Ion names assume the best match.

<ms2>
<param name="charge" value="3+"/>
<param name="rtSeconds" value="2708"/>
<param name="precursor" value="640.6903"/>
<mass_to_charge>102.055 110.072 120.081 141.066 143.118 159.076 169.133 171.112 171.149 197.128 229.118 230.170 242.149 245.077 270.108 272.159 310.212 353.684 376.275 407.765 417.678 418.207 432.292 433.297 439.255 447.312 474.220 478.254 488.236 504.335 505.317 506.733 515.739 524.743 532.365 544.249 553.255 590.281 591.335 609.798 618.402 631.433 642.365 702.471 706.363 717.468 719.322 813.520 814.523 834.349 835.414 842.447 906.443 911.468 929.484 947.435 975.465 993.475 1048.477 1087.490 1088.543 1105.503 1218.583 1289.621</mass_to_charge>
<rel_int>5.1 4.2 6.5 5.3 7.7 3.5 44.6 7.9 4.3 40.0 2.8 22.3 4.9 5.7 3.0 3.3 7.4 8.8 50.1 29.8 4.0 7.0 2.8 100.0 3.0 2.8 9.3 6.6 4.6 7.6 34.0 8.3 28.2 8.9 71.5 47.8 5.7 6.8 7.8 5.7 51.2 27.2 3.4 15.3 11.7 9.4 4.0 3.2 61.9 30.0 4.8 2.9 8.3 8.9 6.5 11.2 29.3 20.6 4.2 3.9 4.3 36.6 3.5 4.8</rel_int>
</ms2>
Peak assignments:
ion	m/z
imm. E	102.055
whole tag	230.170
int(GLA)	242.149
int(LTG)	272.159
y_1+	376.275
y_2+	433.297
y_3+	532.365
b_3+	590.281
y_4+	631.433
y_5+	702.471
b_4+	719.322
b_5+	834.349
b_6+	947.435
b_7+	1048.477
b_8-H2O+	1087.490
b_8+	1105.503
b_9+	1218.583
b_10+	1289.621
Putative peptide: [TMT6plex]-MNDEDLTGLAVVGK[TMT6plex]
Probability correct: 99%
Modifications: a TMT 6/10/11-plex tag on the N-terminus and a TMT 6/10/11-plex tag on K14 | Calculated monoisotopic mass: 1919.0440 Da | Share of listed intensity explained: 40% | Bonds covered: 11 of 13 | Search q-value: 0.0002 | From protein: Acetoin utilization protein (DQK91_17245, A0A6P1ZGC8) | Position in protein: 103-116 | Organism: Oceanidesulfovibrio marinus | Observed mass: 1919.049 Da | Order taken from the database: M1-D3

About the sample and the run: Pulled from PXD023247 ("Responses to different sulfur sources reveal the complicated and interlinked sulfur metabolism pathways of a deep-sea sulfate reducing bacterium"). The sample was taken from Oceanidesulfovibrio marinus. Conditions of this sample: run type: fraction series; strain: CS1; material: cells. Digestion was done with trypsin. These are HCD spectra acquired on Q Exactive Plus.